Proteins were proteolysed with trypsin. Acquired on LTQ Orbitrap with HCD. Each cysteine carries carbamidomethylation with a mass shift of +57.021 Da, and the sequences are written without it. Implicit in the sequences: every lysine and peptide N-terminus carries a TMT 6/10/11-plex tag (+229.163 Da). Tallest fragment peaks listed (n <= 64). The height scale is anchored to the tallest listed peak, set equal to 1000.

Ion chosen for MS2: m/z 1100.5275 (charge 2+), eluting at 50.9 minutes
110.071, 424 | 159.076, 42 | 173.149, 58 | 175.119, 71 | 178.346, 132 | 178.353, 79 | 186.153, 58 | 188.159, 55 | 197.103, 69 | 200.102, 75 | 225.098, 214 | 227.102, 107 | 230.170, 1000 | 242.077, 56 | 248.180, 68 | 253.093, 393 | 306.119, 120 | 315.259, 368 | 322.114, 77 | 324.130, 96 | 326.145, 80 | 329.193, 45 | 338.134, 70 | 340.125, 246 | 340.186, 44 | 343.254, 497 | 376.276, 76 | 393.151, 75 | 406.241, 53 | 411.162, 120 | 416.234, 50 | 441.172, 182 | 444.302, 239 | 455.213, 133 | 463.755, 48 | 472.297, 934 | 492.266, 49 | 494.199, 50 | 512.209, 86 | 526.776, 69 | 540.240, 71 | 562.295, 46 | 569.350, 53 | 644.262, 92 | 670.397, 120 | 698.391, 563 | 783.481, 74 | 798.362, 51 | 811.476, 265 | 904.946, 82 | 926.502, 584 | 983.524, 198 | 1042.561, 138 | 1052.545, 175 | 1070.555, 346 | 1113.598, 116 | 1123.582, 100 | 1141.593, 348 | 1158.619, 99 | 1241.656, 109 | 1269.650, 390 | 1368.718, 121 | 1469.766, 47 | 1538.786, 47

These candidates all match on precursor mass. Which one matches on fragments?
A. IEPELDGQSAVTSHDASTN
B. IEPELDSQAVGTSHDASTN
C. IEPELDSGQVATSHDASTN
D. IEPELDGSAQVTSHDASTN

Option D. How many b and y ions match? 12 for A, 11 for B, 11 for C and 14 for D.

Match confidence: 99%
Annotation:
immonium H	110.071
SA internal	159.076
SH-CO internal	197.103
AQ internal	200.102
SH internal	225.098
EP internal	227.102
intact tag	230.170
HD internal	253.093
a1	315.259
SHD-H2O internal	322.114
HDA internal	324.130
TSH internal	326.145
SHD internal	340.125
PEL internal	340.186
b1	343.254
SHDA internal	411.162
TSHD internal	441.172
a2	444.302
PELD internal	455.213
b2	472.297
b3	569.350
y6	644.262
a4	670.397
b4	698.391
a5	783.481
b5	811.476
b15++	904.946
b6	926.502
b7	983.524
a8	1042.561
b8-H2O	1052.545
b8	1070.555
a9	1113.598
b9-H2O	1123.582
b9	1141.593
a10	1241.656
b10	1269.650
b11	1368.718
b12	1469.766
b13-H2O	1538.786